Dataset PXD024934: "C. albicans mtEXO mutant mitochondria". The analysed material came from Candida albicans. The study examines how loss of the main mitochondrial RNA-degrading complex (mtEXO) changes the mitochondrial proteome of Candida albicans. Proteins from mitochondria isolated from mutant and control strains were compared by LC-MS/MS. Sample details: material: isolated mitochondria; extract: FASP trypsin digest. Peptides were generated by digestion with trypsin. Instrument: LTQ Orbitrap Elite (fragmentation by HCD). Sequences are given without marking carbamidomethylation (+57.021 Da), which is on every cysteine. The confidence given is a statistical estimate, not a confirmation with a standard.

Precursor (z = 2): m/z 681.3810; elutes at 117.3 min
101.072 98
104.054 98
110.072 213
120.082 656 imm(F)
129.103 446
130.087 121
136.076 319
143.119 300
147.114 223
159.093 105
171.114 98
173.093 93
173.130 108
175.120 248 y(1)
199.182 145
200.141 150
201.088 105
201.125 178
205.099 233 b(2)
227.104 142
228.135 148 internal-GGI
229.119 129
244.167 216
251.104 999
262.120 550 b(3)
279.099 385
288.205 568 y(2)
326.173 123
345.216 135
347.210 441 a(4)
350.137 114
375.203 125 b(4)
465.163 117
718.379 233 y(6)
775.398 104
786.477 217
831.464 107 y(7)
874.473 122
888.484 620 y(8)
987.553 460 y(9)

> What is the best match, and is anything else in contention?
FGGIVGLSEVDLR
Est. probability: 0.99
Further peaks fit a co-eluting peptide: DYADISIAVATPK [z=2] - y(1) 147.114, y(2) 244.167, b(2) 279.099, y(3) 345.216, b(3) 350.137, b(4) 465.163, y(8) 786.477